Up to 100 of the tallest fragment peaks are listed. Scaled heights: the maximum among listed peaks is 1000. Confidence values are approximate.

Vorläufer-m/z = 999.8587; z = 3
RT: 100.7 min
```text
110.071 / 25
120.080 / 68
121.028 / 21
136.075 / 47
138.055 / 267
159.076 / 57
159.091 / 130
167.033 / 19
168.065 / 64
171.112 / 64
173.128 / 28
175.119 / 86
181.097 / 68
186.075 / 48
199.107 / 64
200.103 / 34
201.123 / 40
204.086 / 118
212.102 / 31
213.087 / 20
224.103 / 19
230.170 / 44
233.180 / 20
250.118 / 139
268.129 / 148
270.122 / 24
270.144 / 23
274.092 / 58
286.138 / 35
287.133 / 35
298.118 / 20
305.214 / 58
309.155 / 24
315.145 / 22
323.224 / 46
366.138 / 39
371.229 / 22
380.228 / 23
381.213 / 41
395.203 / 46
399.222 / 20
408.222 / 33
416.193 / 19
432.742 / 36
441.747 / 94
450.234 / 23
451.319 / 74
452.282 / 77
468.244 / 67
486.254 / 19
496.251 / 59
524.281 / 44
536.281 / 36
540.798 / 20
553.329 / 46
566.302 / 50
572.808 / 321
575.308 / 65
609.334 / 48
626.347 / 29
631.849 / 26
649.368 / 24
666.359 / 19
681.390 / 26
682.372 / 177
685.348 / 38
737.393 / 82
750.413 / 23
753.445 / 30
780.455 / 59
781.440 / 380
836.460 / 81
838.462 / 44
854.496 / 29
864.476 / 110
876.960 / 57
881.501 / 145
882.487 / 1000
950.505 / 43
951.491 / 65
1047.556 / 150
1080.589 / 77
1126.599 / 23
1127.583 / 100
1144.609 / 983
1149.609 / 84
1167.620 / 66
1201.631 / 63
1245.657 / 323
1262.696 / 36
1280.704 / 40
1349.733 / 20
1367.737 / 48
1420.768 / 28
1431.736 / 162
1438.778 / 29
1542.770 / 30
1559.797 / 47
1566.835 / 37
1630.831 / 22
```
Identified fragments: 120.080 (imm. F) | 136.075 (imm. Y) | 159.076 (int SA) | 159.091 (imm. W) | 171.112 (int TP-28) | 173.128 (int VT-28) | 175.119 (y1) | 181.097 (int TP-18) | 199.107 (int TP) | 200.103 (int AQ) | 201.123 (int VT) | 212.102 (int PN) | 268.129 (int PTS-18) | 286.138 (int PTS) | 287.133 (int SAQ) | 305.214 (intact tag) | 309.155 (int PPN) | 315.145 (int QW) | 395.203 (y3) | 399.222 (int VTPT) | 408.222 (int PPNV) | 416.193 (int QWT) | 452.282 (b1) | 486.254 (int PTSLS) | 496.251 (y4) | 524.281 (y9(2+)) | 536.281 (int PPNVQ) | 553.329 (b2) | 572.808 (y10(2+)) | 609.334 (y5) | 649.368 (int PPNVQL) | 682.372 (b3) | 737.393 (y6) | 753.445 (a4) | 781.440 (b4) | 836.460 (y7) | 854.496 (a5) | 864.476 (b5-18) | 882.487 (b5) | 950.505 (y8) | 1047.556 (y9) | 1080.589 (b7) | 1126.599 (y10-18) | 1127.583 (y10-17) | 1144.609 (y10) | 1149.609 (b8-18) | 1167.620 (b8) | 1245.657 (y11) | 1262.696 (b9-18) | 1280.704 (b9) | 1349.733 (b10-18) | 1367.737 (b10) | 1420.768 (b11-18) | 1431.736 (y12) | 1438.778 (b11) | 1542.770 (y13-17) | 1559.797 (y13) | 1566.835 (b12) | 1630.831 (y14)
Best candidate: [+304.2071]-FTQ[+0.9840]VTPTSLSAQWTPPNVQLTGYR
Estimated confidence: confident, 99%
PTMs: a TMTpro tag on the N-terminus and deamidation on Q3; Formula: C130[13C]7H210N32[15N]2O41; Error: -0.9 ppm; Bonds covered: 21 of 23; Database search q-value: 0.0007; Source protein: Fibronectin (FN1, P02751); Protein positions: 1821-1844; Neutral mass: 2996.554 Da; Order not shown by the fragments: P6-T7, G22-Y23

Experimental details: Sample species: Homo sapiens. Proteolysis was carried out with trypsin. Acquisition details: instrument Orbitrap Exploris 480, fragmentation HCD.